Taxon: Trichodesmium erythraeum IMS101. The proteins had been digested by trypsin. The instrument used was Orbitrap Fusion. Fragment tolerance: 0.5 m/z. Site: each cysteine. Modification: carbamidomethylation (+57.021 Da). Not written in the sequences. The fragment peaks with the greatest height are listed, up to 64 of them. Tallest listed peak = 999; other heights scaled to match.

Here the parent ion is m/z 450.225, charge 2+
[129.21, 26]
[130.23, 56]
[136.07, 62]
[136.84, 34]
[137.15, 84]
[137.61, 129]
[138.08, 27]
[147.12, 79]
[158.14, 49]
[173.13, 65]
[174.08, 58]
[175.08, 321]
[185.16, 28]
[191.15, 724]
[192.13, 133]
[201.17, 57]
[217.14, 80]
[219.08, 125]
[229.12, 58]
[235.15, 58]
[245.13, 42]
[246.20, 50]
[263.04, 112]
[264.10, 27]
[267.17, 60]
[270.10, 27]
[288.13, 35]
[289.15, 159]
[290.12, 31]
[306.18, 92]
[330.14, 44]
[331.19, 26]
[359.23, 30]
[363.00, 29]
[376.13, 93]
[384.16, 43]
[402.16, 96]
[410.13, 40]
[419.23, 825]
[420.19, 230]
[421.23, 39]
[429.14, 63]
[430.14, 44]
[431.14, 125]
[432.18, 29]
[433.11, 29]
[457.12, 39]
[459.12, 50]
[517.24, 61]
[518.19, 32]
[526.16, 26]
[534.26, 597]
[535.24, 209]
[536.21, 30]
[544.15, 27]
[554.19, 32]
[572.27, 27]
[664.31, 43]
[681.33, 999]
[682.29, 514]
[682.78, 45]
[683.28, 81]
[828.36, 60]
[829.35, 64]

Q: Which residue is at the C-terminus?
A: Arginine, R.

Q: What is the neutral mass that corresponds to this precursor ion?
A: Neutral mass = 2 × (m/z − 1.00728) = 898.435 Da.

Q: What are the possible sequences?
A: AFFDLMR - near certain, 99%

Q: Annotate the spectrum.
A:
158.14 → y1-NH3
175.08 → y1
191.15 → a2
201.17 → b2-H2O
219.08 → b2
288.13 → y2-H2O
289.15 → y2-NH3
306.18 → y2
402.16 → y3-NH3
419.23 → y3
420.19 → y3+i
517.24 → y4-NH3
534.26 → y4
535.24 → y4+i
664.31 → y5-NH3
681.33 → y5
682.29 → y5+i
828.36 → y6

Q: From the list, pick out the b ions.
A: b2.

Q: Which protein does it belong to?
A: C-methyltransferase (Tery_2265, Q112T1), residues 310 to 316.

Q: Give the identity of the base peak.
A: The peak at m/z 681.33 is y5: the last 5 residues (FDLMR), charge 1+.